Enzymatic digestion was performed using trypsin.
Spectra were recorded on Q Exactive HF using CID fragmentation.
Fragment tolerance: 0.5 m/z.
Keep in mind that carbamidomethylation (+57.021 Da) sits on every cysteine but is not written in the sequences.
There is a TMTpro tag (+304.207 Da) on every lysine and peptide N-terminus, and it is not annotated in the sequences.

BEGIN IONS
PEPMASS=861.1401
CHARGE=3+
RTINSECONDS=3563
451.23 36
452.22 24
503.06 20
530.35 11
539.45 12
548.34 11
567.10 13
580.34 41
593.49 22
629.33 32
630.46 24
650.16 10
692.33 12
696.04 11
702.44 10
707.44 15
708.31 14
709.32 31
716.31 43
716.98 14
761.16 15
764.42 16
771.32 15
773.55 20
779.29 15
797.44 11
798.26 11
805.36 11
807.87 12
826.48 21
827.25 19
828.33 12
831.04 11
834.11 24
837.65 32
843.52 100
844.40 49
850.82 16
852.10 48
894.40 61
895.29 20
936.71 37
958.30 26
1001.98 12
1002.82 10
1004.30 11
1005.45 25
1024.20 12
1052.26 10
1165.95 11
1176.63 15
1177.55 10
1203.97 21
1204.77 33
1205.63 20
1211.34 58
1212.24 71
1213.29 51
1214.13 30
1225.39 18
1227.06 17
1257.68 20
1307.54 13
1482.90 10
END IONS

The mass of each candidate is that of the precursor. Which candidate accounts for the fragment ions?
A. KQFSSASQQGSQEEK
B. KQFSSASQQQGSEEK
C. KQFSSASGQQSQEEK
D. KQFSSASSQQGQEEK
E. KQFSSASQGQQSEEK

Option D: KQFSSASSQQGQEEK. b and y ion matches: 10 for A, 9 for B, 11 for C, 13 for D and 10 for E.

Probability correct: 99%
Peaks accounted for: {"y1": 451.23, "y2": 580.34, "b6++": 629.33, "y3-NH3": 692.33, "b8-H2O++": 707.44, "y3": 709.32, "b8++": 716.31, "b9-H2O++": 771.32, "a2": 837.65, "y5": 894.40, "y5 13C": 895.29, "b12++": 936.71, "b13++": 1001.98, "y6-NH3": 1005.45, "b6": 1257.68, "y9-NH3": 1307.54}